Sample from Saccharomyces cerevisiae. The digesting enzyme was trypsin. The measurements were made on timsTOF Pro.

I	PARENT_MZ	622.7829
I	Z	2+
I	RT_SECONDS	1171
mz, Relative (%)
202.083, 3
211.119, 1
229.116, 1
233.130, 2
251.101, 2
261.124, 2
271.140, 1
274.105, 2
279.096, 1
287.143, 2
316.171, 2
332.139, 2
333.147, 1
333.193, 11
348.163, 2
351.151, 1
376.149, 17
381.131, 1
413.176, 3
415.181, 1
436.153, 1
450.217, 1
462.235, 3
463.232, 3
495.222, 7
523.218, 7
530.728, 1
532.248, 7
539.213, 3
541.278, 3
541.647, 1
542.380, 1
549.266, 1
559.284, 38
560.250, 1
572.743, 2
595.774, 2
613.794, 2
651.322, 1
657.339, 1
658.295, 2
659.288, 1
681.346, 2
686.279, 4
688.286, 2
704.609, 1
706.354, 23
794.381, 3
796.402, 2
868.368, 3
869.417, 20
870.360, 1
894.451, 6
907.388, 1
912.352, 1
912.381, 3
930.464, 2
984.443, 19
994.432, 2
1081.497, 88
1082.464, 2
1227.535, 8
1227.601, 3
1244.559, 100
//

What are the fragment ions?
333.193 [y_2] | 462.235 [y_3] | 559.284 [y_4] | 706.354 [y_5] | 869.417 [y_6] | 984.443 [y_7] | 1081.497 [y_8] | 261.124 [b_2] | 376.149 [b_3] | 539.213 [b_4] | 686.279 [b_5] | 912.381 [b_7] | 541.278 [y_4-H2O] | 271.140 [y_4-H2O++] | 532.248 [y_8-H2O++] | 233.130 [a_2] | 1244.559 [precursor] | 251.101 [DY-CO internal] | 279.096 [DY internal] | 523.218 [PDYF internal] | 560.250 [FPEW internal]

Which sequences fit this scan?
YPDYFPEWK, very high, 99%

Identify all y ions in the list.
y2, y3, y4, y5, y6, y7 and y8.